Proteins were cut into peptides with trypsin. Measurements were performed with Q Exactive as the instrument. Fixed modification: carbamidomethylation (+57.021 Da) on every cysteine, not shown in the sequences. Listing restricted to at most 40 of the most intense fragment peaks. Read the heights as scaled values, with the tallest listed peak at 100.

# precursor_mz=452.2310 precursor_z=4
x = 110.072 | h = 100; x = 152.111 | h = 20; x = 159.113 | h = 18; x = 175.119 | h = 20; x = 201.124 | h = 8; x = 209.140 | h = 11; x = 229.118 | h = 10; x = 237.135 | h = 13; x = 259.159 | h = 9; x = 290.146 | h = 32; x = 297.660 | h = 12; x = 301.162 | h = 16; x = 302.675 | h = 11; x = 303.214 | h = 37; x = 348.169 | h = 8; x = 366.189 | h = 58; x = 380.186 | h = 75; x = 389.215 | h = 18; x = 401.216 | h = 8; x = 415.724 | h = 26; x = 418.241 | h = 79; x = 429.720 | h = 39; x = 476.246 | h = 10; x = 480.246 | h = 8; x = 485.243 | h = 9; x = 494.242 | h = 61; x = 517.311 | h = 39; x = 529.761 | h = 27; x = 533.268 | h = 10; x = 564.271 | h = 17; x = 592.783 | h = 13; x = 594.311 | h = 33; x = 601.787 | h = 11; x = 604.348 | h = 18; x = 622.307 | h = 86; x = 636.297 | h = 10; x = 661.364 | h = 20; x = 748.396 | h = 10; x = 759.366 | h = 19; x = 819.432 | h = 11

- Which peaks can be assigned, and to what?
  110.072  imm. H
622.307  b6
418.241  y3
380.186  b7 2+
494.242  b9 2+
366.189  y7-NH3 2+
517.311  y4
429.720  b8 2+
303.214  y2
594.311  a6
529.761  b10 2+
661.364  y6
152.111  y2 2+
759.366  b7
604.348  y5
564.271  b11-H2O 2+
301.162  b3
237.135  internal HV
592.783  b12-H2O 2+
302.675  y5 2+
209.140  internal HV-CO
601.787  b12 2+
819.432  y8
229.118  internal VE
748.396  y7
636.297  b13-H2O 2+
485.243  b5
259.159  y4 2+
201.124  internal VE-CO
401.216  y3-NH3

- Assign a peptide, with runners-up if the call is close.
  GSRPSHHVEASGSVDRK
Confidence: very strong, 99%